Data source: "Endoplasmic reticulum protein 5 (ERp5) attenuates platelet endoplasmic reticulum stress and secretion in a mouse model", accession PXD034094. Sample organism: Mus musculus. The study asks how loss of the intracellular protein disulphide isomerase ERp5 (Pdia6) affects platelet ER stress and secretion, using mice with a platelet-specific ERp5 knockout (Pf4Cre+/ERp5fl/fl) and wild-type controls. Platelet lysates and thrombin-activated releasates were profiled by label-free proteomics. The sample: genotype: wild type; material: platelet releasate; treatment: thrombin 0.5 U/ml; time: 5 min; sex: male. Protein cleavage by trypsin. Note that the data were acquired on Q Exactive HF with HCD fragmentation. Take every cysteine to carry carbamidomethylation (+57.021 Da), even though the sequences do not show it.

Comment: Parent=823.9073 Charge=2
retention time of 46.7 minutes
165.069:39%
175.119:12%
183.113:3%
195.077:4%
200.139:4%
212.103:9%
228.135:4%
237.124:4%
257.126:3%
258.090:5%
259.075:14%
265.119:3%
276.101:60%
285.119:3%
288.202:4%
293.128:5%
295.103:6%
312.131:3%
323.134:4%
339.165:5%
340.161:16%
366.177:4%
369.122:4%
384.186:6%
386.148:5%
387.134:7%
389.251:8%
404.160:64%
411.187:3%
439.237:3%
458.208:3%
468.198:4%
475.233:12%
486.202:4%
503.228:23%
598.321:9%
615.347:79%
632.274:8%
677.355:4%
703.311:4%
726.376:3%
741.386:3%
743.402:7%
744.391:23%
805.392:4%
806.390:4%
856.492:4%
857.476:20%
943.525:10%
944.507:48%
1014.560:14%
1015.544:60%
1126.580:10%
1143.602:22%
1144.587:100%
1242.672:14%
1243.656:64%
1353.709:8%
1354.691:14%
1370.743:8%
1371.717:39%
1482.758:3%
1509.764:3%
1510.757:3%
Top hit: M(ox)QQVEASLQ(deam)PETLR, probability 99%
Formula: C68H115N19O26S | Precursor mass error: +1.2 ppm | Precursor neutral mass: 1645.800 Da | Order not fixed by the main ion series: M1-Q2, P10-E11
Fragment annotation: 175.119 is y(1), 288.202 is y(2), 389.251 is y(3), 615.347 is y(5), 744.391 is y(6), 857.476 is y(7), 944.507 is y(8), 1015.544 is y(9), 1144.587 is y(10), 1243.656 is y(11), 1371.717 is y(12), 276.101 is b(2), 404.160 is b(3), 503.228 is b(4), 632.274 is b(5), 703.311 is b(6), 598.321 is y(5)-NH3, 726.376 is y(6)-H2O, 1126.580 is y(10)-H2O, 1353.709 is y(12)-H2O, 1354.691 is y(12)-NH3, 677.355 is y(12)-H2O++, 1482.758 is y(13)-NH3, 741.386 is y(13)-H2O++, 212.103 is b(2)-CH4SO, 258.090 is b(2)-H2O, 259.075 is b(2)-NH3, 340.161 is b(3)-CH4SO, 386.148 is b(3)-H2O, 387.134 is b(3)-NH3, 486.202 is b(4)-NH3, 475.233 is a(4), 200.139 is int QV-CO, 228.135 is int QV, 257.126 is int QQ